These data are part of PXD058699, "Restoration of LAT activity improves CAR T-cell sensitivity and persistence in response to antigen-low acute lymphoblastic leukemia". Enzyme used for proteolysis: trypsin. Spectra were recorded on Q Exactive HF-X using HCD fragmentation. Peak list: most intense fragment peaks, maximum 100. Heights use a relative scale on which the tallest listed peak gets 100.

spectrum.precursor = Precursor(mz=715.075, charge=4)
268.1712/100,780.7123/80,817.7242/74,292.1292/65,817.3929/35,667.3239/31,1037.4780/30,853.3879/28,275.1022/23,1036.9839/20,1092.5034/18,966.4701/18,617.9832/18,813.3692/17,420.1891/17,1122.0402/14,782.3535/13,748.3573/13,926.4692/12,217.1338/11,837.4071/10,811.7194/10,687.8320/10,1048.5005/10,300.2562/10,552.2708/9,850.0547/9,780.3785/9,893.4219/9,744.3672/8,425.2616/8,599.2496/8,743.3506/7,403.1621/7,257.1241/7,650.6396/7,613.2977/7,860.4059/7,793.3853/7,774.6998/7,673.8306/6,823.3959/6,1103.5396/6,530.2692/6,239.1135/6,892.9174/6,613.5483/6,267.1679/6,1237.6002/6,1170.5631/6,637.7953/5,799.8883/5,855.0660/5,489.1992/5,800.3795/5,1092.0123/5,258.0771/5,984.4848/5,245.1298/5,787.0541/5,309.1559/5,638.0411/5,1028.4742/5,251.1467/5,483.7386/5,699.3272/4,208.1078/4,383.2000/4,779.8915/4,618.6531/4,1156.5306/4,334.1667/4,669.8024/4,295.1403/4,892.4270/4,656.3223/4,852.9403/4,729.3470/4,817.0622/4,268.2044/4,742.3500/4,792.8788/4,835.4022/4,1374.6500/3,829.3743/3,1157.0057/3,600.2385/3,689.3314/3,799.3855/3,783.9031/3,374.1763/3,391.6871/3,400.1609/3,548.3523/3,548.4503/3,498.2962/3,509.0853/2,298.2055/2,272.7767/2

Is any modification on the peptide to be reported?
Yes, the peptide is modified: a heavy SILAC label on R9, phosphorylation on S11 and a heavy SILAC label on R22.

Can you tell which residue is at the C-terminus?
Arginine, symbol R.

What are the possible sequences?
YQQPFEDFR[Label:13C(6)]IS[Phospho]QEHLADHFDSR[Label:13C(6)]
Probability correct: 99%
Runners-up: none close

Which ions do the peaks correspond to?
268.1712 (y2), 383.2000 (y3), 530.2692 (y4), 667.3239 (y5), 334.1667 (y5^2), 782.3535 (y6), 391.6871 (y6^2), 853.3879 (y7), 966.4701 (y8), 483.7386 (y8^2), 1103.5396 (y9), 552.2708 (y9^2), 650.6396 (y15^3), 292.1292 (b2), 420.1891 (b3), 813.3692 (b12^2), 251.1467 (y2-NH3), 257.1241 (y4-NH3^2), 852.9403 (y14-H3PO4^2), 892.9174 (y14-H2O^2), 893.4219 (y14-NH3^2), 926.4692 (y15-H3PO4^2), 1048.5005 (y17-H3PO4^2), 1122.0402 (y18-H3PO4^2), 1170.5631 (y19-H3PO4^2), 275.1022 (b2-NH3), 403.1621 (b3-NH3), 217.1338 (internal PF-CO), 245.1298 (internal PF), 400.1609 (internal DHF), 489.1992 (internal PFED)